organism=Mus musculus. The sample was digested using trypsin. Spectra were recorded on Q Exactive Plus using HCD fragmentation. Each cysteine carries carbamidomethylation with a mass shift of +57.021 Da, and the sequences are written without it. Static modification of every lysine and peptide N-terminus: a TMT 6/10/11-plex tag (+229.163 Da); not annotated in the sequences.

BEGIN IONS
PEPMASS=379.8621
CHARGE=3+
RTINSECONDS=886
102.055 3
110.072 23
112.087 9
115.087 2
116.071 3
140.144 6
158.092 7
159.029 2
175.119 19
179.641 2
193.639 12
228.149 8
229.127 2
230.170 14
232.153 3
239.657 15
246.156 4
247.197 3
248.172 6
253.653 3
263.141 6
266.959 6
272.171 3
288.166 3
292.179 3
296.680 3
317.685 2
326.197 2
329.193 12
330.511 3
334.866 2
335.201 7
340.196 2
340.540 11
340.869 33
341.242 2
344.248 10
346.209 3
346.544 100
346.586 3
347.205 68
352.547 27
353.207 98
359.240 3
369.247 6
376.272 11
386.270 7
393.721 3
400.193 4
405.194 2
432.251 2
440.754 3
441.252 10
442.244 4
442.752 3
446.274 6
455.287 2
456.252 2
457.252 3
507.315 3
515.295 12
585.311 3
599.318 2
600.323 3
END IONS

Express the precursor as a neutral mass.
First m/z − 1.00728, then × 3: 1136.564 Da.

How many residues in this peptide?
The peptide has 7 residues.

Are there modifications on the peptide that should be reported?
Yes, it carries phosphorylation on S2.

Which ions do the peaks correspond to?
m/z 175.119: y1+
m/z 272.171: y2+
m/z 329.193: y3+
m/z 457.252: y4+
m/z 229.127: y4++
m/z 585.311: y5+
m/z 386.270: b1+
m/z 193.639: b1++
m/z 405.194: b4++
m/z 158.092: y1-NH3+
m/z 455.287: b2-H3PO4+
m/z 228.149: b2-H3PO4++
m/z 292.179: b3-H3PO4++
m/z 347.205: prec-H3PO4+++
m/z 112.087: Imm-R-NH3
m/z 230.170: cleaved tag

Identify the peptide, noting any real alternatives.
RS[Phospho]QQGPR - 99%

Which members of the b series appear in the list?
b1 and b4.

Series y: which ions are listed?
y1, y2, y3, y4 and y5.

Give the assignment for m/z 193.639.
m/z 193.639: b1++, the first residue (R), charge 2+.

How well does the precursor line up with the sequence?
The m/z calculates to 379.8624, so the error is -0.9 ppm.